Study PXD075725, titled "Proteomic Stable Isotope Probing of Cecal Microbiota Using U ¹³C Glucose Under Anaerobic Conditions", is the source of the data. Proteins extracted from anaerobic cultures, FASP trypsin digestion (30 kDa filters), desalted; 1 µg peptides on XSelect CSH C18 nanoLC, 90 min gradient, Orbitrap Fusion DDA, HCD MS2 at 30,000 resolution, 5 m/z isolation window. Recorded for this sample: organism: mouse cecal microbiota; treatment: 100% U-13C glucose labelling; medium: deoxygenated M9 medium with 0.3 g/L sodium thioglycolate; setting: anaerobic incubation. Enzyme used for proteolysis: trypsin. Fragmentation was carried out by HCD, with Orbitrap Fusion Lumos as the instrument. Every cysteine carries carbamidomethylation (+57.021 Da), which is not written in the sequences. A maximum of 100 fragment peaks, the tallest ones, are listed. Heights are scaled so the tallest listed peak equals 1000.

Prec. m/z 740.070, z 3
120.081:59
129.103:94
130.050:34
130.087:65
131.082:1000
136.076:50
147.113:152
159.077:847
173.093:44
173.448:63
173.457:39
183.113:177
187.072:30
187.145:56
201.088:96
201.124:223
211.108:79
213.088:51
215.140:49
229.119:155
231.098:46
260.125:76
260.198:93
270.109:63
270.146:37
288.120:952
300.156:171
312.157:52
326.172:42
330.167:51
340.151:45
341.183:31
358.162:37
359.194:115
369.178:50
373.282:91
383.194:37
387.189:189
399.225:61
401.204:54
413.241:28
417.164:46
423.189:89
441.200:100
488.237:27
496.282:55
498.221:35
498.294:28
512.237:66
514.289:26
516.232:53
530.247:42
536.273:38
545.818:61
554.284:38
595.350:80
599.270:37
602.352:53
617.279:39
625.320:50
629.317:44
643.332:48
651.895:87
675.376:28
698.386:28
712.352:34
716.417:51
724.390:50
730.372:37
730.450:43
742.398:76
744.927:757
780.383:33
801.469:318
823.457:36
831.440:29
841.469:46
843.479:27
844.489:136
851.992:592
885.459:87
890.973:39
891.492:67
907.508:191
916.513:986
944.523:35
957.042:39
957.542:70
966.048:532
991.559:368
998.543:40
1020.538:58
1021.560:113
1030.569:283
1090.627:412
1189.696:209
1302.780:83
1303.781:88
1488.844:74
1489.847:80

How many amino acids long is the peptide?
20 amino acid residues.

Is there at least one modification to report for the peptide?
Negative.

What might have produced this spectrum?
- SAEVETLGELVVFNKNDLLK | secure

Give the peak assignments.
120.081,Imm-F
129.103,y1-18
130.087,y1-17
131.082,a2
147.113,y1
159.077,b2
173.093,int. AE-28
187.072,int. GE
187.145,y3^2
201.088,int. AE
201.124,int. EV-28
211.108,int. EV-18
213.088,int. ET-18
215.140,int. TL
229.119,int. EV
231.098,int. ET
260.125,a3
260.198,y2
270.109,b3-18
288.120,b3
300.156,int. AEV
312.157,int. VET-18
330.167,int. VET
340.151,int. EVE-18
358.162,int. EVE
359.194,a4
369.178,b4-18
373.282,y3
387.189,b4
399.225,int. GELV
401.204,int. ETLG
413.241,int. LGEL
488.237,a5
496.282,y8^2
498.221,b5-18
516.232,b5
545.818,y9^2
595.350,y10^2
599.270,b6-18
602.352,y5
617.279,b6
651.895,y11^2
712.352,b7-18
716.417,y12^2
730.450,y6
744.927,y13^2
801.469,y14^2
843.479,y15-17^2
844.489,y7
851.992,y15^2
907.508,y16-18^2
916.513,y16^2
957.042,y17-18^2
957.542,y17-17^2
966.048,y17^2
991.559,y8
1021.560,y18-18^2
1030.569,y18^2
1090.627,y9
1189.696,y10
1302.780,y11
1303.781,y11 isotope
1488.844,y13
1489.847,y13 isotope